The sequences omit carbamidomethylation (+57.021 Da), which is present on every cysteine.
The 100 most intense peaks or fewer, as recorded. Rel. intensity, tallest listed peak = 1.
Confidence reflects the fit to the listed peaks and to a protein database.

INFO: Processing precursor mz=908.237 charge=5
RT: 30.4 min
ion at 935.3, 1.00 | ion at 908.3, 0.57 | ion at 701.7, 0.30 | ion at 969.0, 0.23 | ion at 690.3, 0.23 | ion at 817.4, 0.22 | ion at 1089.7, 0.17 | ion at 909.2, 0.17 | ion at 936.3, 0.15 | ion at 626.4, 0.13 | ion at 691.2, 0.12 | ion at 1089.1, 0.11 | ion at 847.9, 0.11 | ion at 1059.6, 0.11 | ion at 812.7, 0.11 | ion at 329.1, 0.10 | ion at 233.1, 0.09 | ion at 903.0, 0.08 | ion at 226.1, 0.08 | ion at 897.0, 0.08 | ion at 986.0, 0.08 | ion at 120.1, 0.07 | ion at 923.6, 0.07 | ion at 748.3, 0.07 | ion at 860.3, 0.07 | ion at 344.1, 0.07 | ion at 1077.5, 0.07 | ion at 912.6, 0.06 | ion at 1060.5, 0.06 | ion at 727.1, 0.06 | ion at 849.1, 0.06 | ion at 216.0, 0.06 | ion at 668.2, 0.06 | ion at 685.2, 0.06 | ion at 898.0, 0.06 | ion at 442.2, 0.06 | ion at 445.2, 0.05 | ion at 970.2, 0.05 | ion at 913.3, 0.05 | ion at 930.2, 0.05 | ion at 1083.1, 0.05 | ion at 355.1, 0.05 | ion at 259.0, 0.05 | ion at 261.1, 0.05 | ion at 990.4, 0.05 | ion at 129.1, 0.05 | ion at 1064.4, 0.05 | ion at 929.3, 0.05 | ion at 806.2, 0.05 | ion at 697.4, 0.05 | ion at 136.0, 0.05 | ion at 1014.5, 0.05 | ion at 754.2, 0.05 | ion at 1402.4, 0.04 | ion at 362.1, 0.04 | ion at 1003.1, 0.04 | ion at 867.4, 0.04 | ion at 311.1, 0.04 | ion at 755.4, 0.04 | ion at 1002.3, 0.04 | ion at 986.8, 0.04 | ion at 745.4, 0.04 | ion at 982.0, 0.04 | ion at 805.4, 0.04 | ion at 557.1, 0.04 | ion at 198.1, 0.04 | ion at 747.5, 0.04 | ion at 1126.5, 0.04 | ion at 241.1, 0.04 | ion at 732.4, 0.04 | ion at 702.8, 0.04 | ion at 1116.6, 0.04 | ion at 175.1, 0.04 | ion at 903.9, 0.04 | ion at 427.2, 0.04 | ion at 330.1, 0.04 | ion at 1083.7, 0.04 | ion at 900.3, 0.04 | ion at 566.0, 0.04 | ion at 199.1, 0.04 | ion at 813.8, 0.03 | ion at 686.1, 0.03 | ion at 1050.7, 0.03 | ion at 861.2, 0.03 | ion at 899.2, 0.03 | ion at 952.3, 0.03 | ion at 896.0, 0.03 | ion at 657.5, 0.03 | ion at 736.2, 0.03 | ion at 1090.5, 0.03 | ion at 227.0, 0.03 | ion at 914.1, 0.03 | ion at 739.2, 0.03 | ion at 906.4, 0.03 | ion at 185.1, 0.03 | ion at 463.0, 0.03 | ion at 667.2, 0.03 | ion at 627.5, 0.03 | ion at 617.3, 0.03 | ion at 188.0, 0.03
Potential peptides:
- NTLLDGASIEEEPYTTPQESEDFFESLDKPSREPTQLAPR: secure, 99%
PTMs: none
Molecular formula: C197H302N50O73
Calculated mass: 4536.1456 Da
Bond coverage: 12 of 39
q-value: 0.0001
Source protein: FI01414p (Mtr3, Q9VW53)
Organism: Drosophila melanogaster
Peak assignments: 175.1 [y1 +R], 626.4 [y11(2+)], 690.3 [y12(2+) +K], 847.9 [y15(2+) +SLD], 1059.6 [y18(2+) +FFE], 903.0 [y23(3+)], 1402.4 [y24(2+) +P], 935.3 [y24(3+)], 969.0 [y25(3+) +T], 216.0 [b2 +NT], 329.1 [b3 +L], 442.2 [b4 +L], 1014.5 [b10], 198.1 [b2-H2O], 817.4 [y21(3+) or b15(2+)], 120.1 [F immonium], 136.0 [Y immonium]

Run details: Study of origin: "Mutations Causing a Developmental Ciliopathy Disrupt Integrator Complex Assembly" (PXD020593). Species in the dataset: Drosophila melanogaster and Homo sapiens. The sample: strain: S2. Enzymatic digestion was performed using trypsin. The data come from Orbitrap Fusion. Fragment tolerance: 0.5 m/z.